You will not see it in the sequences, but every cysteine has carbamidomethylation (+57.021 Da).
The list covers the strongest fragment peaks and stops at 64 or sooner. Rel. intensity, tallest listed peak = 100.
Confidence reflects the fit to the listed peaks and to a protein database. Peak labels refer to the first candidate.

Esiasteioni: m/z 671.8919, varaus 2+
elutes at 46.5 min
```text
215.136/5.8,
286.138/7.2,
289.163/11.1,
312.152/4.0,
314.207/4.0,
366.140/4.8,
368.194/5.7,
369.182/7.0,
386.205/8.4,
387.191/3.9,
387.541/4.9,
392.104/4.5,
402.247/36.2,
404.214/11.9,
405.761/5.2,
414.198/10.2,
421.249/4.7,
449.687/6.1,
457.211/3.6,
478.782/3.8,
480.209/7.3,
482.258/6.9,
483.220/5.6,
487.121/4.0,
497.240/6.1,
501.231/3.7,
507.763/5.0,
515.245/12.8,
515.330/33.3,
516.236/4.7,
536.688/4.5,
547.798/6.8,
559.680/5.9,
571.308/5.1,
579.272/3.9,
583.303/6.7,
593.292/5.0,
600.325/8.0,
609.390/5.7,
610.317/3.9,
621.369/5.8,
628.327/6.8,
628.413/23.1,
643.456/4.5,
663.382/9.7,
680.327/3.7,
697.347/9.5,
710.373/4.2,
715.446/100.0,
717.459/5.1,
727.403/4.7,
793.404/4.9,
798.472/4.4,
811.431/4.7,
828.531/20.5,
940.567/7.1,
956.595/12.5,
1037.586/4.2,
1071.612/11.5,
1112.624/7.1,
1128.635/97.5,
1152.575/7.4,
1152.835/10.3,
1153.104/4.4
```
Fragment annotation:
289.163  y3 +GGR
402.247  y4 +L
515.330  y5 +L
628.413  y6 +L
715.446  y7 +S
828.531  y8 +L
956.595  y9 +Q
1071.612  y10 +D
1128.635  y11 +G
621.369  y12^2 +L
215.136  b2 +TL
387.191  b4 +GD
515.245  b5 +Q
628.327  b6 +L
405.761  y8-18^2
369.182  b4-18
497.240  b5-18
610.317  b6-18
697.347  b7-18
811.431  b8-17
1037.586  b10-17
663.382  precursor-17^2
286.138  int. LGD
314.207  int. LSL
414.198  int. LGDQ
ID: TLGDQLSLLLGGR
Confidence in the match: 0.99
Theoretical neutral mass: 1341.7616 Da
Precursor mass error: +5.7 ppm
Intensity explained: 67%
Backbone bonds with an ion: 10 of 12
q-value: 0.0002
Precursor neutral mass: 1341.769 Da
Order not fixed by the main ion series: G11-R13

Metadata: The material is from Ovis aries. The peptides come from proteins digested with trypsin. Which instrument? timsTOF Pro.